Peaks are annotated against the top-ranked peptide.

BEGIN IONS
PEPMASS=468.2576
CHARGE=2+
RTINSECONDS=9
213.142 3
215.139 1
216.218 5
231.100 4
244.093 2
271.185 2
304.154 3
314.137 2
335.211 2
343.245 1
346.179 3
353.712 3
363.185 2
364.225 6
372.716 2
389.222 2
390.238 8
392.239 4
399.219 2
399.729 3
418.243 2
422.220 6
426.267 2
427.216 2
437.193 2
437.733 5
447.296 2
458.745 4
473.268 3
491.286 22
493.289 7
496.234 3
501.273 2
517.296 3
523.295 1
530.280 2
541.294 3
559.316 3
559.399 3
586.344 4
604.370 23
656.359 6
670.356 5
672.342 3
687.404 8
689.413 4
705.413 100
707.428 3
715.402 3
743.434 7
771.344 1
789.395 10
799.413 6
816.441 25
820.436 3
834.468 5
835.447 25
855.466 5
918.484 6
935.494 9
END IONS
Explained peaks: 215.139 = int. TL, 231.100 = b2, 304.154 = a3, 314.137 = b3-H2O, 390.238 = y3, 427.216 = b4-H2O, 473.268 = y4-H2O, 491.286 = y4, 604.370 = y5, 656.359 = b6-H2O, 687.404 = y6-H2O, 705.413 = y6, 789.395 = b7, 816.441 = y7-H2O, 834.468 = y7
Best match: TETLTKDK, probability 99%
PTMs: none
Formula: C39H70N10O16
Theoretical neutral mass: 934.4971 Da
Bonds covered: 6 of 7
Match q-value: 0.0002
Measured neutral mass: 934.501 Da

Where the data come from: Sample from Flavobacterium johnsoniae. Digestion protease: trypsin. The mass spectrometer was timsTOF Pro.